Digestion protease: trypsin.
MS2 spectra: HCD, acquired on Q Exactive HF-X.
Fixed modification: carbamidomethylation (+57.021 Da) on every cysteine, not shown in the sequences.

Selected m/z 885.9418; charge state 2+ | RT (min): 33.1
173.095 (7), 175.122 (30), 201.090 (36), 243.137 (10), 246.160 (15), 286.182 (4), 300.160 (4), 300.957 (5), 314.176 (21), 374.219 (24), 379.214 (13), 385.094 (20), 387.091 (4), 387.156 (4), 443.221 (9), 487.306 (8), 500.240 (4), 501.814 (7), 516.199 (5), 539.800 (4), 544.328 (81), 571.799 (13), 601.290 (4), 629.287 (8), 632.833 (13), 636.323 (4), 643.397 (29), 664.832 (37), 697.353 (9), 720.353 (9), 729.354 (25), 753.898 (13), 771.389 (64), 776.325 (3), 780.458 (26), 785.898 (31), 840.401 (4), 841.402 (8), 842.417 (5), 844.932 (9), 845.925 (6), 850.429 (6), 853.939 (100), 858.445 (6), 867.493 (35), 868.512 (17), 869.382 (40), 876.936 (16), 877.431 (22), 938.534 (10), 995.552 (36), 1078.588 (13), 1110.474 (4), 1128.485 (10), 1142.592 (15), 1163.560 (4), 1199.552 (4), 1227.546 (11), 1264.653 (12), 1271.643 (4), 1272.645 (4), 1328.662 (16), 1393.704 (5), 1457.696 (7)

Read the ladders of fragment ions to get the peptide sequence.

The 2+ precursor at m/z 885.9418 corresponds to a neutral mass of 1769.869 Da.

y fragments, read from the C-terminus, starting with one water and one proton (19.018):
y1 175.122: +156.104 = R
y2 246.160: +71.038 = A
y3 374.219: +128.059 = Q
y4 487.306: +113.087 = L/I
y5 544.328: +57.022 = G
y6 643.397: +99.069 = V
y7 780.458: +137.061 = H
y8 867.493: +87.035 = S
y9 938.534: +71.041 = A
y10 995.552: +57.018 = G
y11 1142.592: +147.040 = M(+15.99)
y12 1271.643: +129.051 = E
y13 1328.662: +57.019 = G
y14 1457.696: +129.034 = E
Gap from the last y ion to MH+: 313.18 = an unresolved gap

b series | from N-terminus | start H+ (1.007):
b2 201.090: +200.083 = a gap that may be A + E (this step gives no order)
b3 314.176: +113.086 = L/I
b4 443.221: +129.045 = E
b5 500.240: +57.019 = G
b6 629.287: +129.047 = E
b7 776.325: +147.038 = M(+15.99)
b ion 1128.485: +352.160 = an unresolved gap
b ion 1227.546: +99.061 = V

Together the steps give <gap 200.083>LEGEM(+15.99)GASHVGLQAR, with each open stretch written as its mass. L stands for leucine or isoleucine, which have the same mass.

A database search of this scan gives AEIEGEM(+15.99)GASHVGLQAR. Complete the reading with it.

200.083 Da is AE, whose residues add up to 200.080.
Total: 1769.837 Da calculated, 1769.869 Da from the precursor.

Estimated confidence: firm, 99%
Annotated peaks: 175.12 y1, 246.16 y2, 374.22 y3, 487.31 y4, 544.33 y5, 643.40 y6, 780.46 y7, 867.49 y8, 938.53 y9, 995.55 y10, 1142.59 y11, 571.80 y11++, 1271.64 y12, 636.32 y12++, 1328.66 y13, 664.83 y13++, 1457.70 y14, 729.35 y14++, 785.90 y15++, 201.09 b2, 314.18 b3, 443.22 b4, 500.24 b5, 629.29 b6, 776.33 b7, 1128.49 b11, 1227.55 b12, 1078.59 y11-CH4SO, 539.80 y11-CH4SO++, 1264.65 y13-CH4SO, 632.83 y13-CH4SO++, 1393.70 y14-CH4SO, 697.35 y14-CH4SO++, 720.35 y14-H2O++, 753.90 y15-CH4SO++, 1110.47 b11-H2O, 173.10 a2, 286.18 a3, 601.29 a6, 1199.55 a12, 853.94 prec-CH4SO++, 876.94 prec-H2O++, 877.43 prec-NH3++, 243.14 int(EI), 300.16 int(IEG), 1272.65 y12 isotope